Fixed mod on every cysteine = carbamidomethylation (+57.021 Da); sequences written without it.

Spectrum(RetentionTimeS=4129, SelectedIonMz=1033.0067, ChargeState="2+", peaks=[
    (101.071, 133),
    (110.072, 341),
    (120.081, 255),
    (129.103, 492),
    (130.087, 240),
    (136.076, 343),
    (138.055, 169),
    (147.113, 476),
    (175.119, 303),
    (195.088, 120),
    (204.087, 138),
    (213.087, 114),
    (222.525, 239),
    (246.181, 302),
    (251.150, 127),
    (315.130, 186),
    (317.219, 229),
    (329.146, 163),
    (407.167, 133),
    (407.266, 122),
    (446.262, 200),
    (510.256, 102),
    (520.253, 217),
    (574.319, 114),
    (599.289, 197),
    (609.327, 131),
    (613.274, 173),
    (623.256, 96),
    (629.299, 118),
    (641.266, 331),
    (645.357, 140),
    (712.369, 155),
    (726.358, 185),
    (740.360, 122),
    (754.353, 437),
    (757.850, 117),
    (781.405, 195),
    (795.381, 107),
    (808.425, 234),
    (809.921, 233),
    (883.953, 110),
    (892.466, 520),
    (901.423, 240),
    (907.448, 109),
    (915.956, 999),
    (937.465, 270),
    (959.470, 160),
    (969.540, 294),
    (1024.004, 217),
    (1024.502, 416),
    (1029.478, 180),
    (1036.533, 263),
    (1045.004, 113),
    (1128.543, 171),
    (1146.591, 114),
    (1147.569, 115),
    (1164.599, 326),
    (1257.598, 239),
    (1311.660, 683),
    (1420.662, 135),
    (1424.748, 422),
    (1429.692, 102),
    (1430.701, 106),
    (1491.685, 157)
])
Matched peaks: y16++ = 915.956 | y11+ = 1311.660 | y1-H2O+ = 129.103 | y1+ = 147.113 | b7+ = 754.353 | y12+ = 1424.748 | precursor-NH3++ = 1024.502 | immonium Y = 136.076 | immonium H = 110.072 | b6+ = 641.266 | y10+ = 1164.599 | y2+ = 246.181 | y8+ = 937.465 | y9+ = 1036.533 | immonium F = 120.081 | y1-NH3+ = 130.087 | b8+ = 901.423 | b11+ = 1257.598 | y7+ = 808.425 | y14++ = 809.921 | y3+ = 317.219 | precursor-H2O++ = 1024.004 | internal-PDGHL = 520.253 | y4+ = 446.262 | y13++ = 781.405 | a7+ = 726.358 | b9+ = 1029.478 | a6+ = 613.274 | b10+ = 1128.543 | internal-AQE = 329.146 | y17++ = 959.470 | b13+ = 1491.685 | y6+ = 645.357 | b12+ = 1420.662 | internal-PDGH = 407.167 | immonium Q = 101.071 | internal-HL = 251.150 | internal-GH = 195.088 | b11++ = 629.299 | y10-NH3+ = 1147.569 | y10-H2O+ = 1146.591 | internal-PD = 213.087 | y5+ = 574.319 | y16-NH3++ = 907.448 | y9-NH3++ = 510.256 | b6-H2O+ = 623.256
Peptide matches: {"FSPDGHLFQVEYAQEAVK": "confident"}
Modified residues: none
Formula: C95H137N23O29
Mass error: +1.7 ppm
Explained intensity: 78%
Cleavages seen: 16 of 17
Neutral mass: 2063.999 Da
Order not shown by the fragments: P3-D4

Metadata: Origin (species): Homo sapiens. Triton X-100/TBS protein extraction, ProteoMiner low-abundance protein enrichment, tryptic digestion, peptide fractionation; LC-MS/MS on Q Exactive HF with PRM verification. Sample conditions: material: bladder tissue; method: LC-MS/MS, Q Exactive HF. Fragmentation was done with HCD.